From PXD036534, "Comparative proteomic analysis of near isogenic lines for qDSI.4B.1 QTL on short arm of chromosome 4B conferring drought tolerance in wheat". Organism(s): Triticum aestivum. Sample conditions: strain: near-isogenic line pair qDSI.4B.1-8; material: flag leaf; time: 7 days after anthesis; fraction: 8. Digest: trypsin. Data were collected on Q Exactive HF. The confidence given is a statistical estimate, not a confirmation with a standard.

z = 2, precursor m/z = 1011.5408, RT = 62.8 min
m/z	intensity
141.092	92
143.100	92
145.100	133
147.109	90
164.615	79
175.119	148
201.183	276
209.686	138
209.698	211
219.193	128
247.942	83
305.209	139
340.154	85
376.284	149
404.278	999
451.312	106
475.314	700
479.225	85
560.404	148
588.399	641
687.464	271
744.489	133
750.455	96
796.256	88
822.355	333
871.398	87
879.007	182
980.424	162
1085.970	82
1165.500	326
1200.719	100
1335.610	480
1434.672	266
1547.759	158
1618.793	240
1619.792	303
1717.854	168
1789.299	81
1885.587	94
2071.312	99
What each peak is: 175.119 y1 +R; 822.355 y8; 980.424 y10 +SA; 1165.500 y12 +GQ; 1335.610 y14 +GL; 1434.672 y15 +V; 1547.759 y16 +L; 1618.793 y17 +A; 404.278 b1 +[iTRAQ8plex]-V; 475.314 b2 +A; 588.399 b3 +L; 687.464 b4 +V; 744.489 b5 +G; 1200.719 b10; 376.284 a1; 560.404 a3; 305.209 whole tag; 1619.792 y17 isotope
Best hit: [iTRAQ8plex]-VALVGLGQSAPSTAAAC[Methylthio]R (very high)
Calculated mass: 2021.0705 Da
Matched intensity: 69%
Cleavages seen: 9 of 17
Stretches of unproven order: G7-Q8, S9-A10, P11-C17